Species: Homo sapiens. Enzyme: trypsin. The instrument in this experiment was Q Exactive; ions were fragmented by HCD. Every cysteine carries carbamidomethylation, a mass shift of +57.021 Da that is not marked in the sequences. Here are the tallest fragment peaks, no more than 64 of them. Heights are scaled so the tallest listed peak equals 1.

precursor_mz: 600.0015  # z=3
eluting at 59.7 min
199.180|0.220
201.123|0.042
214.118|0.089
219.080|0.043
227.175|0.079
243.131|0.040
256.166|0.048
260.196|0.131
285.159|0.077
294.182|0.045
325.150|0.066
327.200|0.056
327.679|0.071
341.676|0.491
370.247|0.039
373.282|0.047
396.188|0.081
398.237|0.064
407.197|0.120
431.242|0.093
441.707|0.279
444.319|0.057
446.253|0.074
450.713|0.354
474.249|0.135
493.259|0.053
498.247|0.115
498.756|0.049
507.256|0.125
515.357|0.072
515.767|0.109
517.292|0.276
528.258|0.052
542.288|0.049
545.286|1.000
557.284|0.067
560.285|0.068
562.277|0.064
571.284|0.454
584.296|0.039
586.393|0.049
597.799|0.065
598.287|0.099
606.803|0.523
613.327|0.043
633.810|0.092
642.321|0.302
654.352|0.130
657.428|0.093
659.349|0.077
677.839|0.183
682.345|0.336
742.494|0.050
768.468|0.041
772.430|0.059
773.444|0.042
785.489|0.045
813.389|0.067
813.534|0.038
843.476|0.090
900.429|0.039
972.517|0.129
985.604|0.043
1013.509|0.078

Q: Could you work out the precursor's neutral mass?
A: Multiplying (m/z − 1.00728) by 3 gives a neutral mass of 1796.983 Da.

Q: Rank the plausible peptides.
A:
1) RMSVAHMSLQAAAALLK, probability 0.99

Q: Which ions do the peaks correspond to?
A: 199.180 is internal-LL-CO, 201.123 is internal-SL, 214.118 is internal-AAA, 219.080 is internal-MS, 227.175 is internal-LL, 256.166 is internal-AAL, 260.196 is y2, 327.200 is internal-AAAL, 341.676 is b6²⁺, 373.282 is y3, 407.197 is b7²⁺, 441.707 is b8-H2O²⁺, 444.319 is y4, 446.253 is a4, 450.713 is b8²⁺, 474.249 is b4, 498.247 is b9-H2O²⁺, 507.256 is b9²⁺, 515.357 is y5, 517.292 is a5, 528.258 is b5-NH3, 545.286 is b5, 562.277 is b10-H2O²⁺, 571.284 is b10²⁺, 586.393 is y6, 597.799 is b11-H2O²⁺, 598.287 is b11-NH3²⁺, 606.803 is b11²⁺, 633.810 is b12-NH3²⁺, 642.321 is b12²⁺, 654.352 is a6, 657.428 is y7, 677.839 is b13²⁺, 682.345 is b6, 768.468 is y8-NH3, 785.489 is y8, 813.389 is b7, 985.604 is y10, 1013.509 is b9

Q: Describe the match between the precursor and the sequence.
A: Using the theoretical m/z of 599.9991, one obtains an error of +4.1 ppm.

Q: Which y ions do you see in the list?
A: y2, y3, y4, y5, y6, y7, y8 and y10.

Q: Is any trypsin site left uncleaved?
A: Number missed: 1, directly after R1.

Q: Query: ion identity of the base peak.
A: The peak at m/z 545.286 comes from b5, that is, the first 5 residues (RMSVA), charge 1+.